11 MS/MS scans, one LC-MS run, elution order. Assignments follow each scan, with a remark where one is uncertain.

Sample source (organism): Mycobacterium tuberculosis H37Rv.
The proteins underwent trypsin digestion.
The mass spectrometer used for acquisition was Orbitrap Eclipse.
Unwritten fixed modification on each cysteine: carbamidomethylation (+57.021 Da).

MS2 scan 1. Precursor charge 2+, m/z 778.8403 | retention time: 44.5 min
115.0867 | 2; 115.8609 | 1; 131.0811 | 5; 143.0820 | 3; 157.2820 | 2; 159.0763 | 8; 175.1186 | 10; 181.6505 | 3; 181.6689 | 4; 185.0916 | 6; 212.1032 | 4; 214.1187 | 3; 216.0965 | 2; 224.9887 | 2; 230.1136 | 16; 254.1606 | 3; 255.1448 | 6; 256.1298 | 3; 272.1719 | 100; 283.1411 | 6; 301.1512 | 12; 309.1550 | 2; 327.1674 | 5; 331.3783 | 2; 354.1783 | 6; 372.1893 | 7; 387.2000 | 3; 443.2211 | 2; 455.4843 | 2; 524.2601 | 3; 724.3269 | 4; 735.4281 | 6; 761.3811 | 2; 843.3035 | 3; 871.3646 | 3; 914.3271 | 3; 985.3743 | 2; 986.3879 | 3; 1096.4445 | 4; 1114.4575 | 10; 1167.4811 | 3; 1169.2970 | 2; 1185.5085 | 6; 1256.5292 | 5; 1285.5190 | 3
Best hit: SAAAAAGADEW[Dioxidation]HDPR
Confidence: 90%
Theoretical neutral mass: 1555.6651 Da; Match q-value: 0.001; Protein match: Probable beta-ketoacyl CoA thiolase FadA3 (fadA3, O53422); Location: 146-160; Species: Mycobacterium tuberculosis; Precursor neutral mass: 1555.666 Da; Residues whose order the peaks leave open: S1-A2, G7-A8, E10-W11
Ions assigned: y1 at 175.1186, y2 at 272.1719, y3 at 387.2000, y4 at 524.2601, y6 at 871.3646, y7 at 986.3879, y9 at 1114.4575, y10 at 1185.5085, y11 at 1256.5292, b2 at 159.0763, b3 at 230.1136, b4 at 301.1512, b5 at 372.1893, b6 at 443.2211, b13 at 1285.5190, y2-H2O at 254.1606, y2-NH3 at 255.1448, y5-H2O at 724.3269, y9-H2O at 1096.4445, y10-H2O at 1167.4811, b3-H2O at 212.1032, b4-H2O at 283.1411, b5-H2O at 354.1783, a2 at 131.0811, internal AA-CO at 115.0867, internal AA at 143.0820, internal AAA at 214.1187

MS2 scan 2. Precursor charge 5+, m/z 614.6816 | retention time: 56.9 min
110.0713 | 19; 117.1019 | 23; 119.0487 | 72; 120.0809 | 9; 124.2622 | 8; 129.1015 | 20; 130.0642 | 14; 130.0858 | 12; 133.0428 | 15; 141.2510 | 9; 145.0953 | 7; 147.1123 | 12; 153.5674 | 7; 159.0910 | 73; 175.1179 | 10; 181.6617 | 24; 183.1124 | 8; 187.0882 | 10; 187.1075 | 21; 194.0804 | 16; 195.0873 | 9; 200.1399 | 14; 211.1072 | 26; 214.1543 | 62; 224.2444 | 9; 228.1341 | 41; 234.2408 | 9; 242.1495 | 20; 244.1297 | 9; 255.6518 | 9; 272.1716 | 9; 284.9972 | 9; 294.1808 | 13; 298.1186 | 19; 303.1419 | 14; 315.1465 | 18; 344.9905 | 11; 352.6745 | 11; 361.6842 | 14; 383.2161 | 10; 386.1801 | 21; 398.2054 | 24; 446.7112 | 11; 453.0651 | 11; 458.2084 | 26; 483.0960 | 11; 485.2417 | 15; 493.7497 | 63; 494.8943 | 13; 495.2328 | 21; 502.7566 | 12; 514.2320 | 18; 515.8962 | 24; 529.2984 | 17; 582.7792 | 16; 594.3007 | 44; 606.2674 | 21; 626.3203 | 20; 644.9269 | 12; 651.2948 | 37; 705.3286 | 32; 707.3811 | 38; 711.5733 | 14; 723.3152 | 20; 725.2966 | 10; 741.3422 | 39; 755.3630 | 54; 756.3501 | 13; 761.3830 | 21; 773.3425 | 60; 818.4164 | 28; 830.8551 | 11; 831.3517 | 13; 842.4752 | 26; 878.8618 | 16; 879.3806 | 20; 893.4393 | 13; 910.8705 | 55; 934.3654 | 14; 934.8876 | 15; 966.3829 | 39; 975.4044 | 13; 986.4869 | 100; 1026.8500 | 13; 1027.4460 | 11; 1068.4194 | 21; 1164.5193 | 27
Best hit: VQATGHQVIWQCDPM[Oxidation]HGNTHESSTGFK selected as M+1
Confidence: 98%
Theoretical neutral mass: 3067.3665 Da; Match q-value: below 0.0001; Protein match: Phospho-2-dehydro-3-deoxyheptonate aldolase AroG (aroG, O53512); Location: 354-380; Species: Mycobacterium tuberculosis; Precursor neutral mass: 3068.372 Da (M+1 peak); Residues whose order the peaks leave open: V1-Q2, A3-H6, V8-Q11, P14-M15, G17-T19, S22-G25
Ions assigned: y1 at 147.1123, y2 at 294.1808, y6 at 626.3203, y7 at 755.3630, y8++ at 446.7112, y11 at 1164.5193, y12++ at 651.2948, y14++ at 773.3425, y14+++ at 515.8962, y15++ at 830.8551, y16++ at 910.8705, b2 at 228.1341, b6 at 594.3007, b7++ at 361.6842, y1-H2O at 129.1015, y1-NH3 at 130.0858, y14-CH4SO++ at 741.3422, y17-NH3++ at 966.3829, b2-NH3 at 211.1072, b7-NH3 at 705.3286, b7-H2O++ at 352.6745, a2 at 200.1399, imm H at 110.0713, imm F at 120.0809, imm C(cam) at 133.0428, imm W at 159.0910, y15++ iso1 at 831.3517

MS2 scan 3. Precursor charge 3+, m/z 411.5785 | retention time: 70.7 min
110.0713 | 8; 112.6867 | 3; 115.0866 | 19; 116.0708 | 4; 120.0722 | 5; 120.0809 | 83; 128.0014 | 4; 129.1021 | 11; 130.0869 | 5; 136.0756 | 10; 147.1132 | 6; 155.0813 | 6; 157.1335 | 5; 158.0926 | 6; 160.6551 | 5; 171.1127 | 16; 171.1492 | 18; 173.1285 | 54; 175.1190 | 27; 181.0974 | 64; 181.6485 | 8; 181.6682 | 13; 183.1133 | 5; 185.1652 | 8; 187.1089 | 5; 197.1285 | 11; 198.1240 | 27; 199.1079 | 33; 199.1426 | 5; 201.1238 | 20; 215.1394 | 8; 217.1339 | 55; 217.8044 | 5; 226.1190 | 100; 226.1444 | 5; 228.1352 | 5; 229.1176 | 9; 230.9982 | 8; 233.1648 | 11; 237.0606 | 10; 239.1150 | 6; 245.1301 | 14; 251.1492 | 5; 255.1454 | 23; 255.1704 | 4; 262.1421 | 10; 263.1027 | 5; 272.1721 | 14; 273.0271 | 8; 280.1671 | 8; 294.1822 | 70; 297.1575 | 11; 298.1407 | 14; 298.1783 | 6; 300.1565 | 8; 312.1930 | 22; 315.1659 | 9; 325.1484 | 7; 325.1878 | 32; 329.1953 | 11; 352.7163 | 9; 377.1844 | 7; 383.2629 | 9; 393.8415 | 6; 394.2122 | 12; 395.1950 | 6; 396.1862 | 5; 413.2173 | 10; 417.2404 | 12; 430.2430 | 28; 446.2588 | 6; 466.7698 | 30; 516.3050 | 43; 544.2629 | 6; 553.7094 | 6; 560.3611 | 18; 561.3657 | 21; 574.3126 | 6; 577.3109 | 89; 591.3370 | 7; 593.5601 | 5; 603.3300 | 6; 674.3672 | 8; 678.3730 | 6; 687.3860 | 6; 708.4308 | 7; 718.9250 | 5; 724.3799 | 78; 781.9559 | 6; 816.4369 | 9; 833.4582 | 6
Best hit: SLVVEIYRPR selected as M+1
Confidence: 99%
Theoretical neutral mass: 1230.7085 Da; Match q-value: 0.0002; Protein match: Uncharacterized protein (Rv2137c, O06238); Location: 82-91; Species: Mycobacterium tuberculosis; Precursor neutral mass: 1231.714 Da (M+1 peak); Residues whose order the peaks leave open: S1-L2, Y7-R8
Ions assigned: y1 at 175.1190, y2 at 272.1721, y4 at 591.3370, y5++ at 352.7163, y6 at 833.4582, y6++ at 417.2404, y7++ at 466.7698, y8++ at 516.3050, b2 at 201.1238, y1-NH3 at 158.0926, y2-NH3 at 255.1454, y4-NH3 at 574.3126, y6-NH3 at 816.4369, b2-H2O at 183.1133, a2 at 173.1285, imm Y at 136.0756

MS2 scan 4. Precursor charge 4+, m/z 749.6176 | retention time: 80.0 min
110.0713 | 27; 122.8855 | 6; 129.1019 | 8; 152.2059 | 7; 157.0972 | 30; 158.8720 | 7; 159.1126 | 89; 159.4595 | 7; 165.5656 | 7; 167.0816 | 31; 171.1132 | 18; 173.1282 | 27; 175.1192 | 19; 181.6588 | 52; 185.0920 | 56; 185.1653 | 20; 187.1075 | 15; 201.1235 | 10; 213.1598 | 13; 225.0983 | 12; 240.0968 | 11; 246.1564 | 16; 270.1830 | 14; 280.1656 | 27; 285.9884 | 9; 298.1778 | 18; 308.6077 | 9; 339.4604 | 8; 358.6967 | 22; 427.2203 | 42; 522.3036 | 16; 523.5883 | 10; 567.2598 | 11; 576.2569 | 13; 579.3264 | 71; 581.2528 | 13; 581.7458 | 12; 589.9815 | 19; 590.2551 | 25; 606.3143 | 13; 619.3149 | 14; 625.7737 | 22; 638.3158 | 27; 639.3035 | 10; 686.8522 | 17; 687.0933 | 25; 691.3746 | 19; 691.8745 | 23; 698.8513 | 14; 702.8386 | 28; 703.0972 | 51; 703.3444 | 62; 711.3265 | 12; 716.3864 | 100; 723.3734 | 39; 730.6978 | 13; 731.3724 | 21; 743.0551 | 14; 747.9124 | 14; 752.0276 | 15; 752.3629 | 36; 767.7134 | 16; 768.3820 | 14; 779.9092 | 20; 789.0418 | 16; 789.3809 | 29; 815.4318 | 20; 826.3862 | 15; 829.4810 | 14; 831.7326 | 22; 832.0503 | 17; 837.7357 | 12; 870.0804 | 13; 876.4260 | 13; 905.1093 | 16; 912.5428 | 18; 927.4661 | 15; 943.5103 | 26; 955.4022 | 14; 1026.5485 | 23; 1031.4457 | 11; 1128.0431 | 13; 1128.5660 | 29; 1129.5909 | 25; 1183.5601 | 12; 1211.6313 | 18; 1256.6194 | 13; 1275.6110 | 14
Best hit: SVPSIEQGNNDSHAIGLGQM[Oxidation]NLHGYLAR selected as M+1
Confidence: 75%
Other contenders: SVPSIEQGN[Deamidated]NDSHAIGLGQM[Oxidation]NLHGYLAR [15%]; SVPSIEQGNN[Deamidated]DSHAIGLGQM[Oxidation]NLHGYLAR [10%]
The extra dalton could be deamidation or an isotope peak.
Protein match: Ribonucleoside-diphosphate reductase subunit alpha (nrdE, P9WH75); Location: 464-491; Species: Mycobacterium tuberculosis; Precursor neutral mass: 2994.441 Da (M+1 peak)
Ions assigned for the leading candidate: y1 at 175.1192, y2 at 246.1564, y4 at 522.3036, y5 at 579.3264, y6 at 716.3864, y6++ at 358.6967, y7 at 829.4810, y8 at 943.5103, y11 at 1275.6110, y11++ at 638.3158, y13++ at 723.3734, y14++ at 779.9092, y15++ at 815.4318, y17++ at 927.4661, y21+++ at 752.0276, y23+++ at 837.7357, y26++++ at 702.8386, b2 at 187.1075, y9-CH4SO at 1026.5485, y11-CH4SO at 1211.6313, y11-CH4SO++ at 606.3143, y13-CH4SO++ at 691.3746, y14-CH4SO++ at 747.9124, a2 at 159.1126, internal PSI-H2O at 280.1656, internal PSI at 298.1778, internal PSIE at 427.2203, imm H at 110.0713, y13-CH4SO++ iso1 at 691.8745, y21+++ iso1 at 752.3629

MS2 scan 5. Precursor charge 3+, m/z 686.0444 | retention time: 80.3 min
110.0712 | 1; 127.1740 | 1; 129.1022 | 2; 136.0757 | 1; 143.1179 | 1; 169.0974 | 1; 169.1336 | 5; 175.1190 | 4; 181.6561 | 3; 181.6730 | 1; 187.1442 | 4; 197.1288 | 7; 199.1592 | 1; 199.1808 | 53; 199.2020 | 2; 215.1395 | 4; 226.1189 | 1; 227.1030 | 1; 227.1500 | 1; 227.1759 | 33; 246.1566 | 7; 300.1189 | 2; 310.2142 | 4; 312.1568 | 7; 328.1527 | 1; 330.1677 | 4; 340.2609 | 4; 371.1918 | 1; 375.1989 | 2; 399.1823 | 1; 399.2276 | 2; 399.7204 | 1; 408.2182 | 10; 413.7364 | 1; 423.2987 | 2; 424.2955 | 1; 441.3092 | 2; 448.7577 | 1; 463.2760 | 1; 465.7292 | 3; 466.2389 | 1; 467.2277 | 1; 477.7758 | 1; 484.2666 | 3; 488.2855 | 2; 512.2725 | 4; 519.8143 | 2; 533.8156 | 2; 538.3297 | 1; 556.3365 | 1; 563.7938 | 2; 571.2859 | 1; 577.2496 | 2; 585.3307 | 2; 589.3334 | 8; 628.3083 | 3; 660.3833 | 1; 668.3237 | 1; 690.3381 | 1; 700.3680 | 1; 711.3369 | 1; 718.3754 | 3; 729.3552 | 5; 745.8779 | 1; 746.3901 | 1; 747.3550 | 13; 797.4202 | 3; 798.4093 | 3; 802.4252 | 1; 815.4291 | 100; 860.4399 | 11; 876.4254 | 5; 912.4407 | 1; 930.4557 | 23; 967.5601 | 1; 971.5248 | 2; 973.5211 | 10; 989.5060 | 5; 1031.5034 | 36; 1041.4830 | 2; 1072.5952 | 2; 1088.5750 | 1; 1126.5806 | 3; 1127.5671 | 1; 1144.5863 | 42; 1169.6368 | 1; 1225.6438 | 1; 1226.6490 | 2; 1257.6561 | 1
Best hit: IGPALIHQHVLFTGSPPDR selected as M+1
Confidence: 90%
Theoretical neutral mass: 2054.1061 Da; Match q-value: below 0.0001; Protein match: Probable transcriptional regulatory protein (Rv1167c, O50423); Location: 163-181; Species: Mycobacterium tuberculosis; Precursor neutral mass: 2055.111 Da (M+1 peak); Residues whose order the peaks leave open: G2-L5, H7-Q8, S15-D18
Ions assigned: y1 at 175.1190, y5 at 571.2859, y6 at 628.3083, y7 at 729.3552, y8 at 876.4254, y9 at 989.5060, y10 at 1088.5750, y11 at 1225.6438, y13++ at 745.8779, y14++ at 802.4252, y18++ at 971.5248, b9 at 967.5601, b10++ at 533.8156, y4-H2O at 466.2389, y4-NH3 at 467.2277, y7-H2O at 711.3369, a2 at 143.1179, imm H at 110.0712, y11 iso1 at 1226.6490

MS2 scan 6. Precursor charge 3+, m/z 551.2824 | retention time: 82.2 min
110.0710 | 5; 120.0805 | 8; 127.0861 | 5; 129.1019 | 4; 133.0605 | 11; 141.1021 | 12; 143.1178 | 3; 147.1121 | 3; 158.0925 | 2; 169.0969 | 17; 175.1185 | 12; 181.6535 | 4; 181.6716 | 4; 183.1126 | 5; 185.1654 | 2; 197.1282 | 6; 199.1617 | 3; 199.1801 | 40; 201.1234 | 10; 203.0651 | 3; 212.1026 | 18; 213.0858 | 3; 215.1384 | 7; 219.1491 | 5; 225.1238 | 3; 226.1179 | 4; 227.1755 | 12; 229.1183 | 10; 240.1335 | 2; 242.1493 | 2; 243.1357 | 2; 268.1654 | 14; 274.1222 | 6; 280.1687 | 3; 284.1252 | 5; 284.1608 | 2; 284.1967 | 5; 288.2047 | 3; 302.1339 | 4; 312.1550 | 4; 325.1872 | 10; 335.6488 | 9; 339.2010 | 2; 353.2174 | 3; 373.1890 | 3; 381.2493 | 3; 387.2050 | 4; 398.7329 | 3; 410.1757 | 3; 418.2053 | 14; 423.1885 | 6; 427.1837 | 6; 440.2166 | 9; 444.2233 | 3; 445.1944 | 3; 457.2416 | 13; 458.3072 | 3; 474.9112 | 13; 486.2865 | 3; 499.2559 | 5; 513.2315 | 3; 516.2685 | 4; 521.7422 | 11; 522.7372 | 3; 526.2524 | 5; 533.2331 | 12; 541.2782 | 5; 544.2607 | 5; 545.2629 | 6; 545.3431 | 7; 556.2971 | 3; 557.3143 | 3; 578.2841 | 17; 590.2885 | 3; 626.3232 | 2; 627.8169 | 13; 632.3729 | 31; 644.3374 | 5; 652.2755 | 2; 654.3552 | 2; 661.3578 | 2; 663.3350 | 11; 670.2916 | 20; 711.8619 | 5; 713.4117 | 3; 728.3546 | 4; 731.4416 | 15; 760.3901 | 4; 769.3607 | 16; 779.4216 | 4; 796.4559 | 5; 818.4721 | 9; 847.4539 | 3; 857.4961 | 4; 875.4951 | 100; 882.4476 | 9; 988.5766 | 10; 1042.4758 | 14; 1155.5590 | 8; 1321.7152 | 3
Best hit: IDPAVICLVHDGADR selected as M+1
Confidence: 99%
Theoretical neutral mass: 1649.8195 Da; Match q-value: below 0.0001; Protein match: NAD-capped RNA hydrolase NudC (nudC, P9WIX5); Location: 170-184; Species: Mycobacterium tuberculosis; Precursor neutral mass: 1650.825 Da (M+1 peak); Residues whose order the peaks leave open: I1-D2, G12-D14
Ions assigned: y1 at 175.1185, y4 at 418.2053, y5 at 533.2331, y6 at 670.2916, y6++ at 335.6488, y7 at 769.3607, y8 at 882.4476, y9 at 1042.4758, y9++ at 521.7422, y10 at 1155.5590, y10++ at 578.2841, y11++ at 627.8169, y12++ at 663.3350, y13++ at 711.8619, y13+++ at 474.9112, b2 at 229.1183, y1-NH3 at 158.0925, y6-H2O at 652.2755, y9-NH3++ at 513.2315, a2 at 201.1234, internal PAV at 268.1654, internal DPA at 284.1252, internal AVI at 284.1967, internal VIC at 373.1890, internal PAVI at 381.2493, internal ICL at 387.2050, internal PAVIC at 541.2782, imm H at 110.0710

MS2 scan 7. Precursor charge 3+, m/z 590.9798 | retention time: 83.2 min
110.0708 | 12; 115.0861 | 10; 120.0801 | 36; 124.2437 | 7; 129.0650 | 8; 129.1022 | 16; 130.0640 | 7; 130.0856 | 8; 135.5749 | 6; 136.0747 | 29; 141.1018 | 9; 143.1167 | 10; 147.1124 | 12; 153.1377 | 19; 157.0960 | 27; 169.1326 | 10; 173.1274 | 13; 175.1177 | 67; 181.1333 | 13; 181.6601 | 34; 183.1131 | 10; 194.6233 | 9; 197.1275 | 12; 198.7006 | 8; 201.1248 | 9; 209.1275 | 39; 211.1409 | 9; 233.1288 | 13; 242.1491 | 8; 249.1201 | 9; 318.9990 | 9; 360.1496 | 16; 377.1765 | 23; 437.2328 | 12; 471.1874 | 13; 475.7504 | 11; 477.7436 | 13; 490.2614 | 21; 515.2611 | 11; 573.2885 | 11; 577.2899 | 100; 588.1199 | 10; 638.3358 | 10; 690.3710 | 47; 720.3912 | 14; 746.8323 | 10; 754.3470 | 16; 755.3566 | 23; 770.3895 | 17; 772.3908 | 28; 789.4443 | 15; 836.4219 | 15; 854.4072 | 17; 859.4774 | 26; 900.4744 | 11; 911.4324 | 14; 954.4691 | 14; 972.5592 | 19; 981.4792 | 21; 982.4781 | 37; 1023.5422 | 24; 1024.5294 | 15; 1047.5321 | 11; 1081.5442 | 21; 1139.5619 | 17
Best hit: VGAPLGHDYAVISLSDR selected as M+1
Confidence: 99%
Theoretical neutral mass: 1768.9108 Da; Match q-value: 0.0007; Protein match: Cobalamin biosynthesis protein CobIJ (cobIJ, P9WGB3); Location: 364-380; Species: Mycobacterium tuberculosis; Precursor neutral mass: 1769.918 Da (M+1 peak); Residues whose order the peaks leave open: V1-G2, A3-D8, Y9-A10, S15-D16
Ions assigned: y1 at 175.1177, y3 at 377.1765, y4 at 490.2614, y5 at 577.2899, y6 at 690.3710, y7 at 789.4443, y9 at 1023.5422, b2 at 157.0960, b10 at 981.4792, y3-NH3 at 360.1496, a2 at 129.1022, imm H at 110.0708, imm Y at 136.0747, b10 iso1 at 982.4781

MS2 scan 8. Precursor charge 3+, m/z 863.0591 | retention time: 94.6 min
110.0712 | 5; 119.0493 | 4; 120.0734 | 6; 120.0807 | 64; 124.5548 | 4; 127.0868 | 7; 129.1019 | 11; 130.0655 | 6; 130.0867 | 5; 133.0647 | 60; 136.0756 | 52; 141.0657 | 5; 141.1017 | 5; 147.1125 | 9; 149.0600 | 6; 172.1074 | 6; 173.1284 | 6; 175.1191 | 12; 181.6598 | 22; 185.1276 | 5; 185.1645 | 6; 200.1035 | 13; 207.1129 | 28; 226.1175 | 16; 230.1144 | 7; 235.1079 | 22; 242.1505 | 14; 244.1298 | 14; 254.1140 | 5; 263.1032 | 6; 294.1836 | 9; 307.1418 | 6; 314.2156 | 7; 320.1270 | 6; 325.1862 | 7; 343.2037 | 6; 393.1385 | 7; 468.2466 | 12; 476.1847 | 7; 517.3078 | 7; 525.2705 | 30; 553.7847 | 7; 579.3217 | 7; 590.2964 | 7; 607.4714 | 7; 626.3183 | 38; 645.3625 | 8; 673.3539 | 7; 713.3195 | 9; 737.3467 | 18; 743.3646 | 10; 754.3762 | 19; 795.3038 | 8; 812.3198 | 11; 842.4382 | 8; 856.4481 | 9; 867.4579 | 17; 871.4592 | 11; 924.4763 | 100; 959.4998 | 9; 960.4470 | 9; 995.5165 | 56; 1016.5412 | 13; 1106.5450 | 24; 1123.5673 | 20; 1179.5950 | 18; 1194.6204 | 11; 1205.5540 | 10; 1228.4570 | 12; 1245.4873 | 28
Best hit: AYYGGDNANGFDFAQAGLQTGSSFK selected as M+1
Confidence: 99%
Theoretical neutral mass: 2585.1459 Da; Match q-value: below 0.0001; Protein match: Penicillin-binding protein 1A (ponA1, P71707); Location: 466-490; Species: Mycobacterium tuberculosis; Precursor neutral mass: 2586.155 Da (M+1 peak); Residues whose order the peaks leave open: A1-Y2, Y3-A8, N9-D12
Ions assigned: y1 at 147.1125, y2 at 294.1836, y4 at 468.2466, y5 at 525.2705, y6 at 626.3183, y7 at 754.3762, y8 at 867.4579, y9 at 924.4763, y10 at 995.5165, y11 at 1123.5673, y12 at 1194.6204, b2 at 235.1079, b8 at 812.3198, b12 at 1245.4873, y1-H2O at 129.1019, y1-NH3 at 130.0867, y7-NH3 at 737.3467, y11-NH3 at 1106.5450, y11-NH3++ at 553.7847, b8-NH3 at 795.3038, b12-NH3 at 1228.4570, a2 at 207.1129, internal AQ-CO at 172.1074, internal AQ at 200.1035, internal QT at 230.1144, internal LQ at 242.1505, internal FD at 263.1032, internal GFD at 320.1270, internal YGGD at 393.1385, imm F at 120.0807, imm Y at 136.0756

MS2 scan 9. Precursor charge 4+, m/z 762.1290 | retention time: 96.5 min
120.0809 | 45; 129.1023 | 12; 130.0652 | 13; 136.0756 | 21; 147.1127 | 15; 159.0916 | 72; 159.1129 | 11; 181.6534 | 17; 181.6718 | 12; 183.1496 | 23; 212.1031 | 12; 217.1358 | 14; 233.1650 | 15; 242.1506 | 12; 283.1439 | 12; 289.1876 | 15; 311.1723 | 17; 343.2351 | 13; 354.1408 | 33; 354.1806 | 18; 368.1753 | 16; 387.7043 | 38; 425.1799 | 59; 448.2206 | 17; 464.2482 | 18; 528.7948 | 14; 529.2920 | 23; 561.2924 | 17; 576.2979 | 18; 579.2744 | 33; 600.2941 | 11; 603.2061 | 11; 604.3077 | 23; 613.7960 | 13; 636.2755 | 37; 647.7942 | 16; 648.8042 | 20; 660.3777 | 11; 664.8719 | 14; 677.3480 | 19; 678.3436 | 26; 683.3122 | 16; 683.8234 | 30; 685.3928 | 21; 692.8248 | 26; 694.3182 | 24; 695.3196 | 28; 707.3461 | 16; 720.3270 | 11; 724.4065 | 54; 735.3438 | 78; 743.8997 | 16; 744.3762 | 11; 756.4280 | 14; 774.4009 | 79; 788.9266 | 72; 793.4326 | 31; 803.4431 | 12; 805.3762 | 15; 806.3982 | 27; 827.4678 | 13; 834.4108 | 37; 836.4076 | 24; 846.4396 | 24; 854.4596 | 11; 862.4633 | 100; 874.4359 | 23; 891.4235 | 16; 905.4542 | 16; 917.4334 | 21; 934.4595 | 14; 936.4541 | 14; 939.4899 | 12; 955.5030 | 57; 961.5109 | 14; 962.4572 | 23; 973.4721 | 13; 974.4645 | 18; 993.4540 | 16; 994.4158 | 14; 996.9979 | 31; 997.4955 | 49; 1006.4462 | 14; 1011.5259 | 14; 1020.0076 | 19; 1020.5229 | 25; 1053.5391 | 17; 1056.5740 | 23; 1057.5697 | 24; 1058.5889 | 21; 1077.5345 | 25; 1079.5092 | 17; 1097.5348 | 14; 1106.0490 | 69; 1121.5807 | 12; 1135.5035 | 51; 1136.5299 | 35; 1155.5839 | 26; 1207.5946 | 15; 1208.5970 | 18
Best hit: DTHAPNVVGDEWFEGLRPHLPTTGEAAK selected as M+1
Confidence: 99%
Theoretical neutral mass: 3043.4788 Da; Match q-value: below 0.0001; Protein match: Uncharacterized protein Rv2297 (Rv2297, P9WLD9); Location: 82-109; Species: Mycobacterium tuberculosis; Precursor neutral mass: 3044.487 Da (M+1 peak); Residues whose order the peaks leave open: D1-H3, P5-N6, D10-E11, G15-R17, P18-H19, T23-E25
Ions assigned: y1 at 147.1127, y3 at 289.1876, y6 at 576.2979, y7 at 677.3480, y8 at 774.4009, y8++ at 387.7043, y14++ at 724.4065, y15++ at 788.9266, y16++ at 862.4633, y17++ at 955.5030, y19++ at 1077.5345, y20++ at 1106.0490, y21++ at 1155.5839, b3 at 354.1408, b4 at 425.1799, b6 at 636.2755, b7 at 735.3438, b7++ at 368.1753, b8 at 834.4108, b9 at 891.4235, b11 at 1135.5035, b17++ at 962.4572, b19++ at 1079.5092, y1-H2O at 129.1023, y20-NH3++ at 1097.5348, a7 at 707.3461, internal PN at 212.1031, internal PNV at 311.1723, imm F at 120.0809, imm W at 159.0916

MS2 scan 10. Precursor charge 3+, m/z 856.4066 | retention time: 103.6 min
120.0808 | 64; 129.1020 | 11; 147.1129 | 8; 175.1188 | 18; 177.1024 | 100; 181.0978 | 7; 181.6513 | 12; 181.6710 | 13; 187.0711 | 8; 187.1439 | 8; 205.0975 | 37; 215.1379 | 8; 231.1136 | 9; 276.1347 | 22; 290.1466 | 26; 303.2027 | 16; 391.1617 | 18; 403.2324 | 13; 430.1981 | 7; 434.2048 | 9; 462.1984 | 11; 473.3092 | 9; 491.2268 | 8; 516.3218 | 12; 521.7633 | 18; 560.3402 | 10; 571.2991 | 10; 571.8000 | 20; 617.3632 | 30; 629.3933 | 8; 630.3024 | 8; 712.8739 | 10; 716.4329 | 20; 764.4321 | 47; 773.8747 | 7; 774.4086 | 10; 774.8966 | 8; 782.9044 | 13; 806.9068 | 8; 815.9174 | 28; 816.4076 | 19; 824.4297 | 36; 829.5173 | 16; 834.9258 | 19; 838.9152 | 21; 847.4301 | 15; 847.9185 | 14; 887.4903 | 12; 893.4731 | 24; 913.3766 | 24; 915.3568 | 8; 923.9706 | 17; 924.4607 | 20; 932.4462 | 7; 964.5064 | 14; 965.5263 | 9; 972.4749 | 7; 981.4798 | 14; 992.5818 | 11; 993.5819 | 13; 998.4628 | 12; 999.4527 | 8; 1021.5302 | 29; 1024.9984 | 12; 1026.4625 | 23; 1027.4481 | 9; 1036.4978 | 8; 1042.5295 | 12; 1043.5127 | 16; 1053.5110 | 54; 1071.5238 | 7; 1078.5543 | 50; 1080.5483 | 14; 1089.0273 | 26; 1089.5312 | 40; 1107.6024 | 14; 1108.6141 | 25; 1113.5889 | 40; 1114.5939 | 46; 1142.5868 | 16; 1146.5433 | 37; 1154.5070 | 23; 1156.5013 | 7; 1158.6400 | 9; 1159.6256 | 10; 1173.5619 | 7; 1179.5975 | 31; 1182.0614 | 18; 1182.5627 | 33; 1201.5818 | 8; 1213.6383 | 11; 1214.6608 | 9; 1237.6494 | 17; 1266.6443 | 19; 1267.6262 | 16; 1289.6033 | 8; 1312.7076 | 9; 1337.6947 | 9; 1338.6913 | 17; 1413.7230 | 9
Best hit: no reliable match
Precursor neutral mass: 2566.198 Da

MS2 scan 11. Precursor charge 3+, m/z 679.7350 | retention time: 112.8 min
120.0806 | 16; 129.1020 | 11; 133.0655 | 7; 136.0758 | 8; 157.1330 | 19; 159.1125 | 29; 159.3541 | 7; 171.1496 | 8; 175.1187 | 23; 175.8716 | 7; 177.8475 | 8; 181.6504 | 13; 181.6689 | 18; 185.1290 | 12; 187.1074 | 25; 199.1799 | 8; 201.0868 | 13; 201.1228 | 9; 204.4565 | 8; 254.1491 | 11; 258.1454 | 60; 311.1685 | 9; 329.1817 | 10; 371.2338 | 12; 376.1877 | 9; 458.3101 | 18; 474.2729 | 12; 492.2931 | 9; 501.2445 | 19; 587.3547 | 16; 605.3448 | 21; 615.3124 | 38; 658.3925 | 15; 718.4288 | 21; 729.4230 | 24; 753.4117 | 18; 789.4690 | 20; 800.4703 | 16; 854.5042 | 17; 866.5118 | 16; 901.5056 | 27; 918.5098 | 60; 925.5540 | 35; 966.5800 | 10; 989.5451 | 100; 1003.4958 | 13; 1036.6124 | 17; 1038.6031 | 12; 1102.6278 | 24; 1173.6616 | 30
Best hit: RTPLLLDGVAVTAAALVAER selected as M+1
Confidence: 90%
Theoretical neutral mass: 2035.1790 Da; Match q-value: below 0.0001; Protein match: Nicotinate-nucleotide--dimethylbenzimidazole phosphoribosyltransferase (cobT, P9WP85); Location: 254-273; Species: Mycobacterium tuberculosis; Precursor neutral mass: 2036.183 Da (M+1 peak); Residues whose order the peaks leave open: R1-G8, V9-A10, V17-E19
Ions assigned: y1 at 175.1187, y4 at 474.2729, y5 at 587.3547, y6 at 658.3925, y7 at 729.4230, y8 at 800.4703, y9 at 901.5056, b8 at 866.5118, b10 at 1036.6124, y13-H2O++ at 605.3448